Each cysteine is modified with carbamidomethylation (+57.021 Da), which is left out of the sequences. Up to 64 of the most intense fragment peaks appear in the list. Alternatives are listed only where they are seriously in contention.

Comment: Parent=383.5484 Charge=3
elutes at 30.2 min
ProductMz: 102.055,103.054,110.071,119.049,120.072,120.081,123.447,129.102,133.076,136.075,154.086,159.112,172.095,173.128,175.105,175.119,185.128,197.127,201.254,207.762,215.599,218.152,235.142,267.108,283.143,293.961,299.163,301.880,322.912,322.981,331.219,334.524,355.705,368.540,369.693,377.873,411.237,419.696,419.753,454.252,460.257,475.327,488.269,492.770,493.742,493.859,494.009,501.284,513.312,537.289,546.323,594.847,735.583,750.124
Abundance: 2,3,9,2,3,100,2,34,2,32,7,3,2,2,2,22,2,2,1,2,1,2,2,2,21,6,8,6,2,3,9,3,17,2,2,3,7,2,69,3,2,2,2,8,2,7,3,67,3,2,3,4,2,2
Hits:
1. FYKLHERR (very high)
Elemental formula: C53H81N17O12
Matched intensity: 75%
Taxon: Homo sapiens
Fragment assignments: immonium F 120.081 | y6^2 419.753 | y7^2 501.284 | immonium Y 136.075 | y1 175.119 | a2 283.143 | y5^2 355.705 | immonium H 110.071 | y2 331.219 | y4^2 299.163 | y7-NH3^2 492.770 | a3 411.237 | prec-NH3^3 377.873 | y7^3 334.524 | y3 460.257 | HE internal 267.108 | immonium E 102.055

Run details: The sample was obtained from Homo sapiens. Sample details: clinical group: acute myeloid leukemia; method: Q Exactive LC-MS/MS. Digest: trypsin. Peptides were fragmented with HCD.